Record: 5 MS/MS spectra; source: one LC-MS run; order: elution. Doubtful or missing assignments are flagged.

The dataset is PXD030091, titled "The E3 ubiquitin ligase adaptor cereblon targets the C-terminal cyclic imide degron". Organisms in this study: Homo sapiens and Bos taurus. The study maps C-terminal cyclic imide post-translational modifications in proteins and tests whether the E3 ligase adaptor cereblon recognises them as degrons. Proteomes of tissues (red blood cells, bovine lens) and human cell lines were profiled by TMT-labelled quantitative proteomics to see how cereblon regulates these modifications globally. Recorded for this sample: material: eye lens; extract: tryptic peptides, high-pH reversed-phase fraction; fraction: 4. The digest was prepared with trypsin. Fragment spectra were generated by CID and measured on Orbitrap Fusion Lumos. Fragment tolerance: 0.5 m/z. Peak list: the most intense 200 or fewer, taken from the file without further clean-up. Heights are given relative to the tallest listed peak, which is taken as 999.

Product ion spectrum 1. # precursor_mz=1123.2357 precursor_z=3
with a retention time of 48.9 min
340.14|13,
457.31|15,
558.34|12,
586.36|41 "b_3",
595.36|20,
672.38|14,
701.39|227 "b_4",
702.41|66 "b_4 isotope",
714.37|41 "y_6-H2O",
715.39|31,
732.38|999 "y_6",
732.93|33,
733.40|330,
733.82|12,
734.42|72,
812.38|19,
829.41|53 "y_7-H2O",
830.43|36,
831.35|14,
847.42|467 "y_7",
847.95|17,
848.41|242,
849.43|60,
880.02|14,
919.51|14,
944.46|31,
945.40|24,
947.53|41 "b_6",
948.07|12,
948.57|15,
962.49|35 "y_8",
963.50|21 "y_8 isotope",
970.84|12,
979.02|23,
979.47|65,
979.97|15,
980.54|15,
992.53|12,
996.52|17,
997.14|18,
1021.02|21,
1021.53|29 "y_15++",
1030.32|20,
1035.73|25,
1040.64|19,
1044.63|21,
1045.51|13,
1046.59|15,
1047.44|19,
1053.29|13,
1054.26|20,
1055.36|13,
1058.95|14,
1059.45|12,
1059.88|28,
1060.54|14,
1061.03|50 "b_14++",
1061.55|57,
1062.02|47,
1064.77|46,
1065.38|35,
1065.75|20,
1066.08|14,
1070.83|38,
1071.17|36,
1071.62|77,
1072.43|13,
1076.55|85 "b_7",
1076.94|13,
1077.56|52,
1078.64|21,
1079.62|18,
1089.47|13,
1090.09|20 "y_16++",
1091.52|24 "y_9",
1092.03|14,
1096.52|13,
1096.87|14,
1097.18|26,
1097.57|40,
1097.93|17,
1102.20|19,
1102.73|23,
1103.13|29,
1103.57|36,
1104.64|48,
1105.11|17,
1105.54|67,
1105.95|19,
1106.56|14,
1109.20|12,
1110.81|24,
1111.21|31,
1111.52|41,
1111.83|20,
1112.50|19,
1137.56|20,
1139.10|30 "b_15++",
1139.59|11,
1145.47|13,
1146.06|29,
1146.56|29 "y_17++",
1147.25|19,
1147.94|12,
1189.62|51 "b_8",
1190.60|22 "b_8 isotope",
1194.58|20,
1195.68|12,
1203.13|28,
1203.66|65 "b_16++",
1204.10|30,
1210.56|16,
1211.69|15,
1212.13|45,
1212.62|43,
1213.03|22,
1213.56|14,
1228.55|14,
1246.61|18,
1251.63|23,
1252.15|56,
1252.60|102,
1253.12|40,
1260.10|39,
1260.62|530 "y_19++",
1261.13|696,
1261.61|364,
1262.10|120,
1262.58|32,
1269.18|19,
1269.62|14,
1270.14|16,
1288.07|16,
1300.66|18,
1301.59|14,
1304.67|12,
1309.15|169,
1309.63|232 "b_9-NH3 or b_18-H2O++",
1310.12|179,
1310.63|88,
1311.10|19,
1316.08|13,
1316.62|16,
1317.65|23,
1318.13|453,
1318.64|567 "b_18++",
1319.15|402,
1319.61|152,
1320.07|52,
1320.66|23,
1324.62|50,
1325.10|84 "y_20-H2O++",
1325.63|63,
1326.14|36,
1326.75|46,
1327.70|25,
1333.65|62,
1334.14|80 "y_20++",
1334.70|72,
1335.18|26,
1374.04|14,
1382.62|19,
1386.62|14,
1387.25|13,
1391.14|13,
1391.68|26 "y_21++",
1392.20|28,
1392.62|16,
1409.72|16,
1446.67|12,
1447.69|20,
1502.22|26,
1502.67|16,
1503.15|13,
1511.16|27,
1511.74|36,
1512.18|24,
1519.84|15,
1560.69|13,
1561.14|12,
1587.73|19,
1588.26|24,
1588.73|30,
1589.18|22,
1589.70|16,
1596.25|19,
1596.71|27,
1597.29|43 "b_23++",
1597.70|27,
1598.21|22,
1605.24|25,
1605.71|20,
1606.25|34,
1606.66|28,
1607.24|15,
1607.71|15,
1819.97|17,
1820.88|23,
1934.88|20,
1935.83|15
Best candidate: (tmt)-VQEDFVEIHGK(tmt)HNERQ(deam)DDHGYISR
Reliability: toss-up, 50%
Alternatives: (tmt)-VQEDFVEIHGK(tmt)HNERQDDHGYISR selected as M+1 - long shot, 35%
The 1 Da shift has two readings: isotope or deamidation.
Organism: Bos taurus

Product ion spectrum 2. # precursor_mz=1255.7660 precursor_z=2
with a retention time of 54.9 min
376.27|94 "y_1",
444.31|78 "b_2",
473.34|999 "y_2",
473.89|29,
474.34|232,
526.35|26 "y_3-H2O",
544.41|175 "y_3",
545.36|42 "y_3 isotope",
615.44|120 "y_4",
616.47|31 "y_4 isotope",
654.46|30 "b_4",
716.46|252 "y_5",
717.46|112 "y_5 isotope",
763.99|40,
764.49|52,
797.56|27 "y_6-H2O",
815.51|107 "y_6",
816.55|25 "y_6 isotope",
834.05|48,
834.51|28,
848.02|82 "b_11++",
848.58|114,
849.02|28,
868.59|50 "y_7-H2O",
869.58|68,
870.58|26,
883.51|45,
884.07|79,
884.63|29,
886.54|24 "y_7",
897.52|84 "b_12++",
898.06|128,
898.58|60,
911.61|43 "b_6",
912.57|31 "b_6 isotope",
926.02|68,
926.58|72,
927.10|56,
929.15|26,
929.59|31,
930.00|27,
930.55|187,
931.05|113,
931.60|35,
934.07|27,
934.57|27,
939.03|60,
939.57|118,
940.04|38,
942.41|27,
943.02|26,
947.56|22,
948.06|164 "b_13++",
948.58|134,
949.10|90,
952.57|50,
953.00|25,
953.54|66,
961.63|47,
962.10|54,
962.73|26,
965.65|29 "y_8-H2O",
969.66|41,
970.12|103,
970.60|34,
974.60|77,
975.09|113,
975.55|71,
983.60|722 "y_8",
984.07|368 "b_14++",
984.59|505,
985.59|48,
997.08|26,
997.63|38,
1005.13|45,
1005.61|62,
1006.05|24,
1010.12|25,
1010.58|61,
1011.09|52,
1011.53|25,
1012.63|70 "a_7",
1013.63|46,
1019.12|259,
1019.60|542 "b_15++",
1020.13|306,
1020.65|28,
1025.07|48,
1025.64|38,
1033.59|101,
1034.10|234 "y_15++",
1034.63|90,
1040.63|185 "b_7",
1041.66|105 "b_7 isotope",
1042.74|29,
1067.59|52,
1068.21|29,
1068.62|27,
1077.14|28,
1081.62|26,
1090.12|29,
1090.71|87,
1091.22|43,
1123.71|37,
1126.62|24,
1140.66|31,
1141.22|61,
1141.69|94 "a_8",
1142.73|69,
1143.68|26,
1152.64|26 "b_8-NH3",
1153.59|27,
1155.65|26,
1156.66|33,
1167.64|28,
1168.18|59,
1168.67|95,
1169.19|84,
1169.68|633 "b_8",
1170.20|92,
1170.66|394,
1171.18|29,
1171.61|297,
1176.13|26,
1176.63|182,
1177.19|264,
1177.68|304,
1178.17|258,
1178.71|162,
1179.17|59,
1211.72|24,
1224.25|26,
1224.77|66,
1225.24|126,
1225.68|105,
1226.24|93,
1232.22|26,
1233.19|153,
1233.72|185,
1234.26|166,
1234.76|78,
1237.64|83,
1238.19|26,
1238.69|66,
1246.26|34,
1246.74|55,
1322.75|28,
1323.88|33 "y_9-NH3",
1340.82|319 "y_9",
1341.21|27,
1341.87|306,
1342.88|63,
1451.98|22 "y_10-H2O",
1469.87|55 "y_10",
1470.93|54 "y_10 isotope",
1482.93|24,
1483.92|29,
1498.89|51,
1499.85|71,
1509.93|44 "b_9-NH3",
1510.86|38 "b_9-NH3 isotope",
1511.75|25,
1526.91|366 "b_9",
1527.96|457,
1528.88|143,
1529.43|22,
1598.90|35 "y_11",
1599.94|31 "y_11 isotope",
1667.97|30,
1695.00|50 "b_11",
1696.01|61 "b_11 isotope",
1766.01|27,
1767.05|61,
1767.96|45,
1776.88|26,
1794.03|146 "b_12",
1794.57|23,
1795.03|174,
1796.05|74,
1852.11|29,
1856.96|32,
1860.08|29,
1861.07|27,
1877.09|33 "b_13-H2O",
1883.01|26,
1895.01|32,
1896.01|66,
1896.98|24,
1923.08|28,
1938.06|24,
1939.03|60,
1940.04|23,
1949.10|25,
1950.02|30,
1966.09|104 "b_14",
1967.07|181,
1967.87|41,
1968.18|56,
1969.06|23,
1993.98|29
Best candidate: (tmt)-TIPITREEK(tmt)PAVTAAPK(tmt) selected as M+1
Reliability: toss-up, 45%
Alternatives: (tmt)-TIPITR(cit)EEK(tmt)PAVTAAPK(tmt) - long shot, 10%
The 1 Da shift has two readings: isotope or deamidation.

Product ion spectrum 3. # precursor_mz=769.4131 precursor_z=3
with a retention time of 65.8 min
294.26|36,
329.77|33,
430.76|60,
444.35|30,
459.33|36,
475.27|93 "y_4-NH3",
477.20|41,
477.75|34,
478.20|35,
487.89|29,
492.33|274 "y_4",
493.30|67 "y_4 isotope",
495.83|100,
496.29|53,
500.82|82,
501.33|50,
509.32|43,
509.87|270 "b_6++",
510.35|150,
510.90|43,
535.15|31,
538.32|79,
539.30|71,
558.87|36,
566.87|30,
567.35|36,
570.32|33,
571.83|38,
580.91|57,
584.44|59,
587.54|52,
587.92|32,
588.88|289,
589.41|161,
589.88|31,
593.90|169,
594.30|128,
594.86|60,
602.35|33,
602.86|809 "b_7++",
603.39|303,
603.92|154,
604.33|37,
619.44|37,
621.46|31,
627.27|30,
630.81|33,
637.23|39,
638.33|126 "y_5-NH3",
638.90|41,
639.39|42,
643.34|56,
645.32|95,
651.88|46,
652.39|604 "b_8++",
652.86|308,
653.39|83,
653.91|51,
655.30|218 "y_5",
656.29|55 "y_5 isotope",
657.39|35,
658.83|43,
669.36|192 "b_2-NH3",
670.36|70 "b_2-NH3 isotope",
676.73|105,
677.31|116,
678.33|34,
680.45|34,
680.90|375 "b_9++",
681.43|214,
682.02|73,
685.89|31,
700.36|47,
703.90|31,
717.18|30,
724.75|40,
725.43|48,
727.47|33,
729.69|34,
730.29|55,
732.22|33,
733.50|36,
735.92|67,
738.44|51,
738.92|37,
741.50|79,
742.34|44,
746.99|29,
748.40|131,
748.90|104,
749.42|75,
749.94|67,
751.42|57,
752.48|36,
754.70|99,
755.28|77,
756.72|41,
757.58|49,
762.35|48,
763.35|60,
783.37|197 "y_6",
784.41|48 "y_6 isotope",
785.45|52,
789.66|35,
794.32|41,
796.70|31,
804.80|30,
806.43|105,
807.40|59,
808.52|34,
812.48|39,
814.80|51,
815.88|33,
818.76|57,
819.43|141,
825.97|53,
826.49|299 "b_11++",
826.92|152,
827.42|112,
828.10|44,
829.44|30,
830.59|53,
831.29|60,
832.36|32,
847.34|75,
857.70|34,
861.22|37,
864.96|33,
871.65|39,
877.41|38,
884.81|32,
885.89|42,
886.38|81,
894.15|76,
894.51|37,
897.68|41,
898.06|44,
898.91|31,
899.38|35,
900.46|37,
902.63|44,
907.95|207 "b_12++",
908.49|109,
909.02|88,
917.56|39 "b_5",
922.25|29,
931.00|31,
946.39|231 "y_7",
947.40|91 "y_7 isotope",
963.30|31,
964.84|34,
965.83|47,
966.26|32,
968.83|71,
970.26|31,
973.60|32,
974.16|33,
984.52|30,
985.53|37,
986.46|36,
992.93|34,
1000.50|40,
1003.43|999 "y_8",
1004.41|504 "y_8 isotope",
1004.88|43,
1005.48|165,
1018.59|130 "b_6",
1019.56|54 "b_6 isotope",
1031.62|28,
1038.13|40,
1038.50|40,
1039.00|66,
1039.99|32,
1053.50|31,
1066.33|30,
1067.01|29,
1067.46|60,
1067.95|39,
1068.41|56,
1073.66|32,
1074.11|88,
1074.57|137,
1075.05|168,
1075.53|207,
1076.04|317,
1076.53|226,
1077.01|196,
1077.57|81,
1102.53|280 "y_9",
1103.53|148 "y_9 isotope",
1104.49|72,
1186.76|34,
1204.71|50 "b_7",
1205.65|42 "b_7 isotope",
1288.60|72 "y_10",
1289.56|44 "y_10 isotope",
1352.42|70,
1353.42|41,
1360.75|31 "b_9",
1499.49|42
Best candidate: (tmt)-K(tmt)VSSGTWVGYQYPGYR
Reliability: near certain, 99%
Chemical formula: C102[13C]8H162N24[15N]2O28; Monoisotopic mass: 2305.2261 Da; Bond coverage: 8 of 15; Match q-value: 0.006; Organism: Homo sapiens

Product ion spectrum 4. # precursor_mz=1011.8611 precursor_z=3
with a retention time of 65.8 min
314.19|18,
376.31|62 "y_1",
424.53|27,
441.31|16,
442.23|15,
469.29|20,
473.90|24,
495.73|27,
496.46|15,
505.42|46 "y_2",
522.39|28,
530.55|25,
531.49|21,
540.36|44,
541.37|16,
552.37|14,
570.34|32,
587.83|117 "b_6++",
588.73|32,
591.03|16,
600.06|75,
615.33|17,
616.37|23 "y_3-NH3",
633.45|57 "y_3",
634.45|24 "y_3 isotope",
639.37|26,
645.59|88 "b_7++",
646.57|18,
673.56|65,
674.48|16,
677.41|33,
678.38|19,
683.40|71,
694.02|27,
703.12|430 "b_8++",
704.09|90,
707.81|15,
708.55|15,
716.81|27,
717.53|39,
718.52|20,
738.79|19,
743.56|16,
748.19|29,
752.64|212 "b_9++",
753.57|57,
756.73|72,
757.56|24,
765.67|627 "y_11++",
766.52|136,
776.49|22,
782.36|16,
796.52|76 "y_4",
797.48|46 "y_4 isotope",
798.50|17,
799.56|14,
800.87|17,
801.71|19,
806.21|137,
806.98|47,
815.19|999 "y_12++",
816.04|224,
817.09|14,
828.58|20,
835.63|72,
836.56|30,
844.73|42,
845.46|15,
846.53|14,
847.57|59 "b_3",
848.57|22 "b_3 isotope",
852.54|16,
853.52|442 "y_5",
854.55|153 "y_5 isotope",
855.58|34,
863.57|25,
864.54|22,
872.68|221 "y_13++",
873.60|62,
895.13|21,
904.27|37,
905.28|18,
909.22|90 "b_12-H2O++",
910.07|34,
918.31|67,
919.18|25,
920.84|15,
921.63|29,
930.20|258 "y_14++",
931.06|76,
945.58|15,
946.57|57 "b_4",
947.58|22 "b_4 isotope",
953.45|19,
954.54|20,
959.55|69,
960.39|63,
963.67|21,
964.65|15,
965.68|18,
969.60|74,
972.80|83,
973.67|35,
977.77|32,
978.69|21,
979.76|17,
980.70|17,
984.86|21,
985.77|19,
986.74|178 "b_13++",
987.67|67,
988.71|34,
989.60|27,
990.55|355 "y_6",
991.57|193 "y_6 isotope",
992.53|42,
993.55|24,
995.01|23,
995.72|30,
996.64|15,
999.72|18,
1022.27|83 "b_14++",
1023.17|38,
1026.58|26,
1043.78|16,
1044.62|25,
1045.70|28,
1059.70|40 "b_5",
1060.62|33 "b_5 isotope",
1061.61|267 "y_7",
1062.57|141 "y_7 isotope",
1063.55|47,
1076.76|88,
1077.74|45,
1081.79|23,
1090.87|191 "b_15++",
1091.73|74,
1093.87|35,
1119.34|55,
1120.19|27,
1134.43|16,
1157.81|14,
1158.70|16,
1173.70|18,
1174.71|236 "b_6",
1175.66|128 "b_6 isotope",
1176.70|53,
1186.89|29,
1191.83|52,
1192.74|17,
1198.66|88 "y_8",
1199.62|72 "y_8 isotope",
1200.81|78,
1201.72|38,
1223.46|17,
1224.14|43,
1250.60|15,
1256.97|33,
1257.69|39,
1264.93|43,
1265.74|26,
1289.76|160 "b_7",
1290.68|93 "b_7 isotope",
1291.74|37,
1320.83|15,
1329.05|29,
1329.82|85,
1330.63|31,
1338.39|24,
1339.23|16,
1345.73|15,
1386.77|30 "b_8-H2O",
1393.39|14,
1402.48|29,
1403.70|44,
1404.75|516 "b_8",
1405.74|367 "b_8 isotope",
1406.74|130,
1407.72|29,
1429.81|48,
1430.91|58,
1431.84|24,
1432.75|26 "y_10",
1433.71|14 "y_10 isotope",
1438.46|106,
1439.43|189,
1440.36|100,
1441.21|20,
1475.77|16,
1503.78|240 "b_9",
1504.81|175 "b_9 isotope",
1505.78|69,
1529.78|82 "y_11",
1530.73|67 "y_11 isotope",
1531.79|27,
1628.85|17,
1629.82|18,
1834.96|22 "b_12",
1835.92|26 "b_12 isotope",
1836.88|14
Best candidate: (tmt)-K(tmt)MEVIDDDVPSFHAHGYQEK(tmt) selected as M+1
Reliability: very likely, 95%
Chemical formula: C127[13C]12H213N30[15N]3O40S; Monoisotopic mass: 3031.5682 Da; Bond coverage: 16 of 19; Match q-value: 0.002; Organism: Bos taurus

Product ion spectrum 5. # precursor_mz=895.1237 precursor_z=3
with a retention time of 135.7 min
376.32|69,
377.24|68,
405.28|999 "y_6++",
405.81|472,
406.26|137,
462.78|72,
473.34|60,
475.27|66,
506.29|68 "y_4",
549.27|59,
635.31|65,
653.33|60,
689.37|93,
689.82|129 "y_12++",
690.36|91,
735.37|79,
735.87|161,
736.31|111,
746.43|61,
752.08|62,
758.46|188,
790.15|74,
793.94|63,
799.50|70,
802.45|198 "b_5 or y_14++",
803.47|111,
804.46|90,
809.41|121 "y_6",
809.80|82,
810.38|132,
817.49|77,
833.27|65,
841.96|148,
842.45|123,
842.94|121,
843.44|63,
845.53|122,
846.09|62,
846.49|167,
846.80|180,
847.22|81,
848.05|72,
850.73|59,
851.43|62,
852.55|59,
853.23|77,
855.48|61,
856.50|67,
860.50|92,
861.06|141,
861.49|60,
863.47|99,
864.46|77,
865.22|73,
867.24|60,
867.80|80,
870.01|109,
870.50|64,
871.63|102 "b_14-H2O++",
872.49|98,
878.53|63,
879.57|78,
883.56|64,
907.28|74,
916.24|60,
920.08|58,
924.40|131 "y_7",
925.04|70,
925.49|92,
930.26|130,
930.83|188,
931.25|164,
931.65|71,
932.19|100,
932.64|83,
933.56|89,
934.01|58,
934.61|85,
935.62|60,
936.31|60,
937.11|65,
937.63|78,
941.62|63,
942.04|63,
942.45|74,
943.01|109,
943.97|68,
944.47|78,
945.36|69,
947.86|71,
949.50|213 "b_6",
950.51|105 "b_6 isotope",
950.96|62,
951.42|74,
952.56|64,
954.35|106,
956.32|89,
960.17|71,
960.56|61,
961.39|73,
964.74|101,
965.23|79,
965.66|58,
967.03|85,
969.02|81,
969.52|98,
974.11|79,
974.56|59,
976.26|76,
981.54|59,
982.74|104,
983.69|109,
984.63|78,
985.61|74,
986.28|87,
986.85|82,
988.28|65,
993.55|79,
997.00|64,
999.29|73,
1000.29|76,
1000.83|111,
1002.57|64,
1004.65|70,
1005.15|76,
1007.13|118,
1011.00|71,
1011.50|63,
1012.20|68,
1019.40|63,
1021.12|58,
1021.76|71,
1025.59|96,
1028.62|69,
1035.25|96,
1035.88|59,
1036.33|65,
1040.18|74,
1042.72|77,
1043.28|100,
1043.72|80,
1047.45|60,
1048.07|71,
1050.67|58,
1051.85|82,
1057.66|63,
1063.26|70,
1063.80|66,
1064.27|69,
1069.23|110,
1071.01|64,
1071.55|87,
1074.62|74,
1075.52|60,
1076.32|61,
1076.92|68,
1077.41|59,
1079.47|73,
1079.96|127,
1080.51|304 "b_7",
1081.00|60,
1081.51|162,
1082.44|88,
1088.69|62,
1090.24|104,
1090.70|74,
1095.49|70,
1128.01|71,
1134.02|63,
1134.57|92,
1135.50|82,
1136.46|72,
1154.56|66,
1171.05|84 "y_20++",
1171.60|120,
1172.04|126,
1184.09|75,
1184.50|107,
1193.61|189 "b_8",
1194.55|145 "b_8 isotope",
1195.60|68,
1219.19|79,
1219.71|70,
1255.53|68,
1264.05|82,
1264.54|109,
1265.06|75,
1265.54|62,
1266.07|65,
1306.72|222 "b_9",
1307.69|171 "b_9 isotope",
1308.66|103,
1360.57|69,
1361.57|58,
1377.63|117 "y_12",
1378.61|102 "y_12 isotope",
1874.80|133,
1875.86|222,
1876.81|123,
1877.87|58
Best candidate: (tmt)-LAMQEFMILPVGAEN(deam)FREAMR
Reliability: very likely, 90%
Chemical formula: C116[13C]4H192N29[15N]O33S3; Monoisotopic mass: 2682.3535 Da; Bond coverage: 8 of 20; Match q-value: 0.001; Organism: Bos taurus